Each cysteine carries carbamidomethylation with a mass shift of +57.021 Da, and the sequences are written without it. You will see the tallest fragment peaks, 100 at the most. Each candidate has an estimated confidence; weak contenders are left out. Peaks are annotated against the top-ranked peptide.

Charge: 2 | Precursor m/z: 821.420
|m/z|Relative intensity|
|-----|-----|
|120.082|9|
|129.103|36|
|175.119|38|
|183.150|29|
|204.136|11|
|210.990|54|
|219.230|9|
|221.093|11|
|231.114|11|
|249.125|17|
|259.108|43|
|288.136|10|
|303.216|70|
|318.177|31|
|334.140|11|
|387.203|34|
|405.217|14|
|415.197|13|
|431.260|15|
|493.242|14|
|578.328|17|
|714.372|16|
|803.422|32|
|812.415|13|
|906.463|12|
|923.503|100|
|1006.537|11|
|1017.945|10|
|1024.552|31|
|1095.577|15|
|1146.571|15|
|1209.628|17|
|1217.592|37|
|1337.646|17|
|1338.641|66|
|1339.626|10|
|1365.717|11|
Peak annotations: {"y(2)": 204.136, "y(3)": 318.177, "y(4)": 431.260, "y(5)": 578.328, "y(8)": 923.503, "y(9)": 1024.552, "y(10)": 1095.577, "y(11)": 1209.628, "y(13)": 1365.717, "b(3)": 334.140, "y(1)-H2O": 129.103, "y(7)-NH3 2+": 405.217, "y(8)-NH3": 906.463, "y(9)-H2O": 1006.537, "b(2)-H2O": 259.108, "b(4)-H2O": 415.197, "a(2)": 249.125, "p-H2O 2+": 812.415, "internal PTFF": 493.242, "imm F": 120.082}
Peptide call: EFGVNATPTFFINGK, very strong, 99%
Modified residues: none | Formula: C77H112N18O22 | Bonds covered: 10 of 14 | Source protein: Twin-arginine translocation signal domain protein (BruAb1_0518, Q57EM5) | Location: 184-198 | Measured neutral mass: 1640.825 Da | Residues the ladder does not order: E1-F2, P8-F10, G14-K15

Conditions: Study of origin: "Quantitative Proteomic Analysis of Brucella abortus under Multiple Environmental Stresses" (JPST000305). Sample from Brucella abortus. Sample details: strain: 104-M; material: cells. The enzyme used for digestion was trypsin. The spectra were recorded on Q Exactive.